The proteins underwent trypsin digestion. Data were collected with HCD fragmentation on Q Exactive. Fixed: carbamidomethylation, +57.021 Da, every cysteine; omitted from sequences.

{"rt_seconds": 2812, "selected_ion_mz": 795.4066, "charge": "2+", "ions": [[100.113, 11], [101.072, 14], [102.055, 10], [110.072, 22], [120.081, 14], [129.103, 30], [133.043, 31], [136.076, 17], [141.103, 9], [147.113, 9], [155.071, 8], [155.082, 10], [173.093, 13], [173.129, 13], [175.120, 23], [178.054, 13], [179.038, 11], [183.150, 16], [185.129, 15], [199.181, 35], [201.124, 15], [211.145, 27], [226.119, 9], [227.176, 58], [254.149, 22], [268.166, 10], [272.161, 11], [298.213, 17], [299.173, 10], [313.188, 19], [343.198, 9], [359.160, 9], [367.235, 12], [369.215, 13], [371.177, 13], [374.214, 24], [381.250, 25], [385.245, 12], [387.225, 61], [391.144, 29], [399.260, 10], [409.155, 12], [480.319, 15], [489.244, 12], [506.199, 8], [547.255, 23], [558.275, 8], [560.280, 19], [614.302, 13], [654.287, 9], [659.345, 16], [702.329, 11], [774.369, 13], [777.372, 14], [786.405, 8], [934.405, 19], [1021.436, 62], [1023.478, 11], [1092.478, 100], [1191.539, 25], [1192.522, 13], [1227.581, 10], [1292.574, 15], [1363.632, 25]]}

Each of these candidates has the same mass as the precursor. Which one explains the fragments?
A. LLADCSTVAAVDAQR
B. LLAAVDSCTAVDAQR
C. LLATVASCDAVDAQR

C, that is, LLATVASCDAVDAQR.

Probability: 99%
Labelled peaks:
* 175.120 = y(1) +R
* 374.214 = y(3) +AQ
* 489.244 = y(4) +D
* 659.345 = y(6) +AV
* 774.369 = y(7) +D
* 934.405 = y(8) +C
* 1021.436 = y(9) +S
* 1092.478 = y(10) +A
* 1191.539 = y(11) +V
* 1292.574 = y(12) +T
* 1363.632 = y(13) +A
* 227.176 = b(2) +LL
* 298.213 = b(3) +A
* 399.260 = b(4) +T
* 381.250 = b(4)-18
* 480.319 = b(5)-18
* 199.181 = a(2)
* 786.405 = precursor-18^2
* 155.082 = int AT-18
* 173.093 = int AT
* 173.129 = int TV-28
* 185.129 = int LA
* 201.124 = int TV
* 254.149 = int ATV-18
* 272.161 = int ATV
* 343.198 = int ATVA
* 385.245 = int LATV
* 101.072 = imm Q
* 133.043 = imm C(cam)